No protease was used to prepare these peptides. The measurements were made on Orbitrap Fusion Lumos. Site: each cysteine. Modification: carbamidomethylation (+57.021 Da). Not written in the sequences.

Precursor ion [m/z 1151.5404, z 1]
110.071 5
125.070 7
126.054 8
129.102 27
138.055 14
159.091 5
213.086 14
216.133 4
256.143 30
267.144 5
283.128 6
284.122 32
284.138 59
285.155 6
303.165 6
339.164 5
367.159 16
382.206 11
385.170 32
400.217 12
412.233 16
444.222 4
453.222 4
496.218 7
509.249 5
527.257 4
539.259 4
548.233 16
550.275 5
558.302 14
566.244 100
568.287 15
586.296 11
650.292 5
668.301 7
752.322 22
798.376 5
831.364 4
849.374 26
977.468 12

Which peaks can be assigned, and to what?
{"y2+": 283.128, "y5+": 566.244, "y6+": 752.322, "y7+": 849.374, "y8+": 977.468, "b3+": 303.165, "b4+": 400.217, "b5+": 586.296, "b7+": 798.376, "y5-H2O+": 548.233, "y7-H2O+": 831.364, "b5-H2O+": 568.287, "a5+": 558.302, "internal PD": 213.086, "internal SK": 216.133, "internal PW-CO": 256.143, "internal PDA": 284.122, "internal PW": 284.138, "internal PDAT": 385.170, "internal KPW": 412.233, "internal PWPD": 496.218, "internal PWPDAT": 668.301, "imm. W": 159.091}

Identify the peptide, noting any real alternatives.
1) SSKPWPDATY: 99%

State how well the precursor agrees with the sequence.
Against the calculated m/z of 1151.5368, the error is +3.2 ppm.

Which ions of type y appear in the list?
y2, y5, y6, y7 and y8.